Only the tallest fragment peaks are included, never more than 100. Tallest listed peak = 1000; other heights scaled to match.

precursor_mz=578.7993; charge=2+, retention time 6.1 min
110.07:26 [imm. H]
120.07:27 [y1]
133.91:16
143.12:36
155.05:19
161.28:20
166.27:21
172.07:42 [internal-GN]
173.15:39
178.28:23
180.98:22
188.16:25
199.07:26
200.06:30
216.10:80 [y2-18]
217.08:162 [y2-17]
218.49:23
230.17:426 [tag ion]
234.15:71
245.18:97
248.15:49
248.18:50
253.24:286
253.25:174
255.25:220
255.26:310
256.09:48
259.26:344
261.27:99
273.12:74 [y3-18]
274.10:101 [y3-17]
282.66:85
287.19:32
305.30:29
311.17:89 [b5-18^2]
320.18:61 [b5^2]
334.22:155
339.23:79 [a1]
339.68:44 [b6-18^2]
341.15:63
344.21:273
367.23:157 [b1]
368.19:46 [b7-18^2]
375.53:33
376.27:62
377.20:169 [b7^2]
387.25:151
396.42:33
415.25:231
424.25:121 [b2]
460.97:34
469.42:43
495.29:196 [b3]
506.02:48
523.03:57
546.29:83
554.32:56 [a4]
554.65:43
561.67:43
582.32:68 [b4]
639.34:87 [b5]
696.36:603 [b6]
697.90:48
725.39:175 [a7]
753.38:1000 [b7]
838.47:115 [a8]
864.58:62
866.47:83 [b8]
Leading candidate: [+229.1629]-HGASGGGIGNT [secure]
Modified residues: a TMT 6/10/11-plex tag on the N-terminus; Formula: C44[13C]4H78N15[15N]O17; Theoretical neutral mass: 1155.5835 Da; Precursor error: +0.4 ppm; Matched intensity: 53%; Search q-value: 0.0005; From protein: Dehydrin (KIW84_011009, A0A9D4YMF5); Position in protein: 266-276; Taxon: Pisum sativum; Observed mass: 1155.584 Da

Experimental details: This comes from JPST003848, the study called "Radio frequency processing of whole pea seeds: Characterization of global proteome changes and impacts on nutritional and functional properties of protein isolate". The sample was prepared from Lathyrus oleraceus subsp. oleraceus. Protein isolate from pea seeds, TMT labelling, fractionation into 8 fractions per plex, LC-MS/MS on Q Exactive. Conditions of this sample: material: seed protein isolate. Cleaved with trypsin. What were the spectra measured on? Q Exactive.